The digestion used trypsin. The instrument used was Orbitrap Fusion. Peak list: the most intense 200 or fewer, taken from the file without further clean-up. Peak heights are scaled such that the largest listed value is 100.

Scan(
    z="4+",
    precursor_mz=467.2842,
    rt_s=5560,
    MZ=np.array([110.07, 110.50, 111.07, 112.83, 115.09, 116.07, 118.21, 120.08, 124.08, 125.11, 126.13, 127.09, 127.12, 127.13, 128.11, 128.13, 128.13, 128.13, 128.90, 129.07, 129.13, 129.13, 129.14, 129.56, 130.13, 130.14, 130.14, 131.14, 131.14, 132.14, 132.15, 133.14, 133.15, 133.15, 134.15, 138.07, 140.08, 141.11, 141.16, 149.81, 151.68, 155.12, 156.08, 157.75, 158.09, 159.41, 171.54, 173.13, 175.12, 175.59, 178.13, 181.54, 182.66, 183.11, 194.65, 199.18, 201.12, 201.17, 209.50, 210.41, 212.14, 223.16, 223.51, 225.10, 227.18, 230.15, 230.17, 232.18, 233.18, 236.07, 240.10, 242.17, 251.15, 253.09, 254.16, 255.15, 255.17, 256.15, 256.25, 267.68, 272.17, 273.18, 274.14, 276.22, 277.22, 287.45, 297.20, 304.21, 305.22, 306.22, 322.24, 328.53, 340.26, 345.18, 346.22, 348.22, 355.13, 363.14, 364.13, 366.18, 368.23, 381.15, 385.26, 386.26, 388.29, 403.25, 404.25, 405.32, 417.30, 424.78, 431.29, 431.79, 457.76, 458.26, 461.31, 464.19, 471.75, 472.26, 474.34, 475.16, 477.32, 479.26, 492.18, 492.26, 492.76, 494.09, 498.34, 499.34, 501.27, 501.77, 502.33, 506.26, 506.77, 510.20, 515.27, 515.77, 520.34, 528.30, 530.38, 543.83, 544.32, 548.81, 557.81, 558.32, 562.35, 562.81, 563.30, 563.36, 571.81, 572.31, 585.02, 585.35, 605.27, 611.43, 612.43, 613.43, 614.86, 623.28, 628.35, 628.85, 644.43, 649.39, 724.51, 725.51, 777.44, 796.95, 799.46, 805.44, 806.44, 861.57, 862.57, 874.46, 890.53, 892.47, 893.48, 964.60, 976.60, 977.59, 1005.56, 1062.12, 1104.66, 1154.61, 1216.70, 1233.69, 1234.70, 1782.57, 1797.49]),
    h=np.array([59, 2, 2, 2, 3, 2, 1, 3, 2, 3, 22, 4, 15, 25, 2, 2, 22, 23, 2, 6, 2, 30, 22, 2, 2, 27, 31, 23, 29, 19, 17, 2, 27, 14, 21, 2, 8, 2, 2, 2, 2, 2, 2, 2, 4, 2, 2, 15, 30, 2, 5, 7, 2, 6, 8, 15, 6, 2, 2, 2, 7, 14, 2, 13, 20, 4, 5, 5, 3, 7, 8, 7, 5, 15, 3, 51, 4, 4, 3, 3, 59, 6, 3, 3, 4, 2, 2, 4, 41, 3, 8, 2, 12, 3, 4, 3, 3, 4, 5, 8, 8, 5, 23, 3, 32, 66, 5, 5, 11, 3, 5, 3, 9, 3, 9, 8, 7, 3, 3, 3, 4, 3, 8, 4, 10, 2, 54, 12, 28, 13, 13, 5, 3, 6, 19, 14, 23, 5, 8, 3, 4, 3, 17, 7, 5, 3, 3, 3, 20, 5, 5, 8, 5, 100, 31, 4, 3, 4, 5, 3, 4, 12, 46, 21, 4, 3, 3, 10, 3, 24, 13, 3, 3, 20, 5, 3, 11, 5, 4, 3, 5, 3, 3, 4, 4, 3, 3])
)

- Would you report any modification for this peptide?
  Yes, as follows: a TMTpro tag on K3.

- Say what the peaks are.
  y1 +R 175.12
y2 +P 272.17
y3 +I 385.26
y4 +I 498.34
y5 +I 611.43
y6 +I 724.51
y7 +H 861.57
y7^2 431.29
y8 +D 976.60
y9 +Q 1104.66
y10 +E 1233.69
y12^3 +SK(+304.21) 585.02
b2 +IS 201.12
b5 +K(+304.21)EQ 890.53
b6 +D 1005.56
b7^2 +H 571.81
b8^2 +I 628.35
y1-NH3 158.09
y2-H2O 254.16
y2-NH3 255.15
y3-NH3 368.23
y9-H2O^2 543.83
y9-NH3^2 544.32
b2-H2O 183.11
b7-H2O^2 562.81
a2 173.13
int. II-CO 199.18
int. HI-CO 223.16
int. DH-CO 225.10
int. II 227.18
int. HI 251.15
int. DH 253.09
int. III 340.26
int. DHI 366.18
int. QDH 381.15
int. HIII 477.32
int. DHII 479.26
int. SK(+304.21)-H2O 502.33
int. EQDH 510.20
int. SK(+304.21) 520.34
int. K(+304.21)E 562.35
int. SK(+304.21)E 649.39
int. SK(+304.21)EQ 777.44
int. K(+304.21)EQD 805.44
Imm-H 110.07
whole tag 305.22
reporter 126.13
reporter 127.12
reporter 127.13
reporter 128.13
reporter 128.13
reporter 128.13
reporter 129.13
reporter 129.13
reporter 129.14
reporter 130.13
reporter 130.14
reporter 130.14
reporter 131.14
reporter 131.14
reporter 132.14
reporter 132.15
reporter 133.14
reporter 133.15
reporter 133.15
reporter 134.15
Imm-H+i 111.07
y2-NH3+i 256.15
y2+i 273.18
whole tag+i 306.22
y3+i 386.26
y7^2+i 431.79
y4+i 499.34
b7-H2O^2+i 563.30
int. K(+304.21)E+i 563.36
b7^2+i 572.31
y12^3+i 585.35
y5+i 612.43
y5+2i 613.43
b8^2+i 628.85
y6+i 725.51
int. K(+304.21)EQD+i 806.44
y7+i 862.57
y10+i 1234.70

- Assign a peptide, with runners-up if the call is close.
  #1 ISK(+304.21)EQDHIIIIPR	very strong

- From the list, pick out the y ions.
  y1, y2, y3, y4, y5, y6, y7, y8, y9, y10 and y12.

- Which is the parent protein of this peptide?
  Gamma-adducin (Add3, Q9QYB5), residues 165 to 177.

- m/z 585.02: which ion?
  m/z 585.02 is identified as y12^3, representing the last 12 residues (SKEQDHIIIIPR), charge 3+.